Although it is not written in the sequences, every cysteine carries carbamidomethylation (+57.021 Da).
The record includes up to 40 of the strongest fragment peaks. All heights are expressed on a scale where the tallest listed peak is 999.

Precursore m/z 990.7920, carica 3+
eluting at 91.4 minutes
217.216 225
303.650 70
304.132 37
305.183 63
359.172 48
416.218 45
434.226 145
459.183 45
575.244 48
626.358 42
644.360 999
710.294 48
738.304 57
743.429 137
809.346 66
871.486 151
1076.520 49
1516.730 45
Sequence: VGM(ox)EAAYAPFNWTQDNSSNGAVPIEGTK
How sure: highly likely, 90%
Modifications: oxidation on M3
Elemental formula: C129H192N34O45S
Matched intensity: 83%
Bond coverage: 10 of 27
Protein: ABC transporter substrate-binding protein/permease (IGS65_006610, A0AAX1K1S9)
Position in protein: 30-57
Order not fixed by the main ion series: V1-M3, E4-A6, P9-T13, Q14-N19, G20-A21, P23-I24, G26-K28
Marked peaks:
* 644.360 = y6
* 871.486 = y9
* 434.226 = y4
* 743.429 = y7
* 809.346 = b8
* 305.183 = y3
* 738.304 = b7
* 359.172 = int PFN
* 575.244 = b6
* 416.218 = y4-H2O
* 1516.730 = y15
* 459.183 = int TQDN
* 626.358 = y6-H2O
* 304.132 = b3

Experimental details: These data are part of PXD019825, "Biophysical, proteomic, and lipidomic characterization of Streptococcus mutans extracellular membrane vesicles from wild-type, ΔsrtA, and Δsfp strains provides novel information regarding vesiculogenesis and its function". The origin of the sample is Streptococcus mutans serotype C. Protein digestion was performed with trypsin. Instrument of acquisition: Q Exactive HF.